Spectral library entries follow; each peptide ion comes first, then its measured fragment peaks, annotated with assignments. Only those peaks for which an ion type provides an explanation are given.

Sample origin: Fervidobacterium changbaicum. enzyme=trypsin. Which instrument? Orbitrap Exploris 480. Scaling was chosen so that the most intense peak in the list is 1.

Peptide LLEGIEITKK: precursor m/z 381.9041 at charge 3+
129.102[1.000] <y1-H2O>
130.086[0.232] <y1-NH3>
147.113[0.398] <y1>
199.180[0.864] <a2>
227.175[0.181] <b2>
275.207[0.187] <y2>
376.255[0.294] <y3>
413.239[0.136] <b4>
450.262[0.299] <y8-H2O 2+>
489.341[0.168] <y4>
618.379[0.349] <y5>
788.491[0.322] <y7>
917.531[0.155] <y8>
P(correct): 99%